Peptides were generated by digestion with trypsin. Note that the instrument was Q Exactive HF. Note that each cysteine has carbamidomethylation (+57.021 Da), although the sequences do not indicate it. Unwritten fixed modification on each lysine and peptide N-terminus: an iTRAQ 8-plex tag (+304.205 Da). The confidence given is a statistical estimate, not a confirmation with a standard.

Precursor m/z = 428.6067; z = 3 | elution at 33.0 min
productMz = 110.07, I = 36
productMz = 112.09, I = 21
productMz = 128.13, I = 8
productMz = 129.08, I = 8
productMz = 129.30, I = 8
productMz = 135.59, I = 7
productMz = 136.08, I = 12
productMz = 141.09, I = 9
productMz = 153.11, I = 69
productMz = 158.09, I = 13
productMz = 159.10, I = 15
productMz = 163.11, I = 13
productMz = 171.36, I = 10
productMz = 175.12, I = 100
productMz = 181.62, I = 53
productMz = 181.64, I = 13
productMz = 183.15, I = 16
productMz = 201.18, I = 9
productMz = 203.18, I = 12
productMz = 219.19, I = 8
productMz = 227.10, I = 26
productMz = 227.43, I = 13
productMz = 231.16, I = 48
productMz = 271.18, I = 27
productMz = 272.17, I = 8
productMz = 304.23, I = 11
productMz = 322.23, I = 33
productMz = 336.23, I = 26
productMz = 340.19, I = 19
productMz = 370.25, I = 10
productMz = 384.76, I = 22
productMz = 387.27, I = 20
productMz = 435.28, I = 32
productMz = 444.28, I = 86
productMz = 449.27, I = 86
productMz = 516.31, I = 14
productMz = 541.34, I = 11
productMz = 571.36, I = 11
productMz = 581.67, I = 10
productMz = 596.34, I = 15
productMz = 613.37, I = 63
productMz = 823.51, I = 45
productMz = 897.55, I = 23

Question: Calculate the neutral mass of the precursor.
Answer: It is 1282.798 Da, since (m/z − 1.00728) × 3 gives that value.

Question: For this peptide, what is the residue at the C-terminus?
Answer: Arginine (R).

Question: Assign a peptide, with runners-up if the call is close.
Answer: {"RPLPELVR": "secure"}

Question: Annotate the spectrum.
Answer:
112.09	imm(R-17)
129.08	y2-17(2+)
158.09	y1-17
175.12	y1
227.10	internal PE
231.16	b1(2+)
271.18	b2-17(2+)
336.23	b3(2+)
340.19	internal LPE
370.25	y3-17
384.76	b4(2+)
387.27	y3
449.27	b5(2+)
516.31	y4
541.34	b2-17
596.34	y5-17
613.37	y5
823.51	y7
897.55	b5

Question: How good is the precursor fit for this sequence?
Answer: Expected m/z 428.6082; deviation -3.5 ppm.